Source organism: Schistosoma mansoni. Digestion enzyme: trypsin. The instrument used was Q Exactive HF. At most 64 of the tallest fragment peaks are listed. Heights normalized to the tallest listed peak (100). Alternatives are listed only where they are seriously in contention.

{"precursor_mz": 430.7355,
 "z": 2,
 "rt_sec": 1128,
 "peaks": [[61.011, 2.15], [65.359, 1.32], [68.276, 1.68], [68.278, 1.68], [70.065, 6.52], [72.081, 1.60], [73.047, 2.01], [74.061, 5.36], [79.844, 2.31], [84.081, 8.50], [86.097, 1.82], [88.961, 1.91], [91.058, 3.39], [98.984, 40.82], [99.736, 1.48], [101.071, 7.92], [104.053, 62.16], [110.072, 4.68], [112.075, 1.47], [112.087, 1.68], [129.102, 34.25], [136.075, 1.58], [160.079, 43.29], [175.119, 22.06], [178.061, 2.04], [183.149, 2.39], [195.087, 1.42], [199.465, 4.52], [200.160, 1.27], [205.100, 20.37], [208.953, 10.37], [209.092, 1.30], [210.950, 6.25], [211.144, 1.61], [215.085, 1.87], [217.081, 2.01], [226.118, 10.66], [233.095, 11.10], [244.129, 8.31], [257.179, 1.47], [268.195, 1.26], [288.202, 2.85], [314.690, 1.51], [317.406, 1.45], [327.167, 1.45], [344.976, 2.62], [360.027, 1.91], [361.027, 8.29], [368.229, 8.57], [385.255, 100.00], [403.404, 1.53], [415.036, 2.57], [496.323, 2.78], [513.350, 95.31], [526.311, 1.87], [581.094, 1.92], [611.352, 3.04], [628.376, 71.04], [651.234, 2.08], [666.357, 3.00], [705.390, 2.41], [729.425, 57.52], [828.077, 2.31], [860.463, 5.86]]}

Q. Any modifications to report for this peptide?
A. No modifications to list.

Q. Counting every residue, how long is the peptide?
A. It has 7 residues.

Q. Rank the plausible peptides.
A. MTDKPLR
ID confidence: near certain
Also possible: none

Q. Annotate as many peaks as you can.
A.
385.255,y3
513.350,y4
628.376,y5
104.053,imm. M
729.425,y6
175.119,y1
205.100,a2
233.095,b2
368.229,y3-NH3
84.081,imm. K-NH3
244.129,internal-DK
70.065,imm. P
860.463,parent
74.061,imm. T
611.352,y5-NH3
288.202,y2
496.323,y4-NH3
183.149,internal-PL-CO
217.081,internal-TD
215.085,b2-H2O
86.097,imm. L/I
112.087,imm. R-NH3
211.144,internal-PL
314.690,y5^2
257.179,y4^2

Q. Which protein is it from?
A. Elongation factor 1-alpha (G4VAD2), residues 245 to 251; number of other genes with the same peptide: 1.